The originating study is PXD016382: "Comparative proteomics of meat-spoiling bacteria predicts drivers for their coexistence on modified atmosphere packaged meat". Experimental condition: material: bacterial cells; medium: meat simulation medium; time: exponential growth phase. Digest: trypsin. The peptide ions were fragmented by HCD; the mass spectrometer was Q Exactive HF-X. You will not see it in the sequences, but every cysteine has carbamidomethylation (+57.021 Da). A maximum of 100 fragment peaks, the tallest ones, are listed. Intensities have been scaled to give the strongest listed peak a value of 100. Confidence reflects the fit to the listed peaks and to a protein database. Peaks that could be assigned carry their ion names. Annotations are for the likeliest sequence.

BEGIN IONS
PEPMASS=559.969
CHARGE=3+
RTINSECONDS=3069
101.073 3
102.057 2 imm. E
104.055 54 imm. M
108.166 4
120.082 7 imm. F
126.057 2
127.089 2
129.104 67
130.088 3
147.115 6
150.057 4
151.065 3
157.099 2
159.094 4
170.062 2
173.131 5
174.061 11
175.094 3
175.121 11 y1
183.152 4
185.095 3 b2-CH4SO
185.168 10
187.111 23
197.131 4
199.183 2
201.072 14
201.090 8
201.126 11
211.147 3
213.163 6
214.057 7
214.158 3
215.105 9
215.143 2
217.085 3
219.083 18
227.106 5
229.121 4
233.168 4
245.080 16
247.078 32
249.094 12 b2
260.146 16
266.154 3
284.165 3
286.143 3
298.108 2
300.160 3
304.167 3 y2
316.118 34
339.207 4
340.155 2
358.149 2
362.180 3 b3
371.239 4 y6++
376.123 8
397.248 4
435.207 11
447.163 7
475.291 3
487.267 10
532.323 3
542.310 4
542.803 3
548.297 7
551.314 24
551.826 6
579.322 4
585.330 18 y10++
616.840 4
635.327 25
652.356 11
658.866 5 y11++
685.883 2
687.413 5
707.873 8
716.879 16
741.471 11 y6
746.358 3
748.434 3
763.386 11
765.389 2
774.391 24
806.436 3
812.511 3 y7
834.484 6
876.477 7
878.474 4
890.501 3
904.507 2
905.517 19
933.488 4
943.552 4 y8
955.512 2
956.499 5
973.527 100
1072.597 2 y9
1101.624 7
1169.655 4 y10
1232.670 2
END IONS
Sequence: TM[Oxidation]IFPEMAPLKVER (high, 99%)
Chemical formula: C75H124N18O21S2 | Share of listed intensity explained: 16% | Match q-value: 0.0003 | Observed mass: 1676.885 Da | Residues whose order the peaks leave open: T1-M2, P9-V12
Another precursor seems to contribute: MDEAMKPLQSLMER, 3+, precursor 560.28. Ions: b2 247.08, b3 376.12, y3 435.21, b4 447.16, y4 548.30, y5 635.33, y6 763.39, y7 876.48, y8 973.53, y9 1101.62, y10 1232.67